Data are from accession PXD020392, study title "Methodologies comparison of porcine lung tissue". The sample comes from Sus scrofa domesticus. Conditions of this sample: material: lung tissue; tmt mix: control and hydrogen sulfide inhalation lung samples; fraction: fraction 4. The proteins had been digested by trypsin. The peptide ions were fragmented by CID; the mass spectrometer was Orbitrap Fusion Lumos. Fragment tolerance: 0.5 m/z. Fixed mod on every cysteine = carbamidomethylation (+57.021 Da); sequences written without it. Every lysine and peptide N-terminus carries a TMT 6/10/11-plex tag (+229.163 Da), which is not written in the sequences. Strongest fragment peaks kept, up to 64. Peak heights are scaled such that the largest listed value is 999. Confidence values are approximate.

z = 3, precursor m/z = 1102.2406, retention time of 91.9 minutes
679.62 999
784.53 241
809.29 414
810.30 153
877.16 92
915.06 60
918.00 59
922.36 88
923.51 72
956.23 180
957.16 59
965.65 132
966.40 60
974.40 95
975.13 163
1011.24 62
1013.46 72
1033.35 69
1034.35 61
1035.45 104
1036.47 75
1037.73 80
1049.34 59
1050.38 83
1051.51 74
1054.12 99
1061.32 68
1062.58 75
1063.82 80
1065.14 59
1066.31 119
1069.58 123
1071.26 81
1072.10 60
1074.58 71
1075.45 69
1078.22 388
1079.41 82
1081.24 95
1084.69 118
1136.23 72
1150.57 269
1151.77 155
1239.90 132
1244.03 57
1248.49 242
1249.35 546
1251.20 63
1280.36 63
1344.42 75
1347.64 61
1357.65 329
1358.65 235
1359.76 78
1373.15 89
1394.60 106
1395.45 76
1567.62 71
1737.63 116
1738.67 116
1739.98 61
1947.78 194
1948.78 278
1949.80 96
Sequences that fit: {"LSSSFGNLDPFGTGQPLPPLQIPQQTAQH": "strong, 90%"}
Formula: C146[13C]4H231N38[15N]O45; Matched intensity: 68%; Bond coverage: 11 of 28; Observed mass: 3303.700 Da; Residues whose order the peaks leave open: L1-G6, N7-L8, P10-F11, G12-T13, G14-Q15, Q21-I22, P23-H29
Identified fragments: [(679.62, "y12++"), (1249.35, "y23++"), (809.29, "y7"), (1078.22, "y20++"), (1357.65, "y12"), (1948.78, "b17 M+1"), (1150.57, "b9"), (1248.49, "b22++"), (784.53, "y14++"), (1358.65, "y12 M+1"), (1947.78, "b17"), (956.23, "y18++"), (1151.77, "b9 M+1"), (810.30, "y7 M+1"), (965.65, "b17-H2O++"), (1738.67, "b15 M+1"), (1737.63, "b15"), (1394.60, "b11 or y26++"), (1035.45, "b8"), (974.40, "b17++"), (877.16, "y16++"), (922.36, "y8 or b7"), (1050.38, "y9"), (1071.26, "b19++"), (1036.47, "b8 M+1"), (1062.58, "b19-H2O++"), (1567.62, "y14"), (1033.35, "y9-NH3"), (918.00, "b16++")]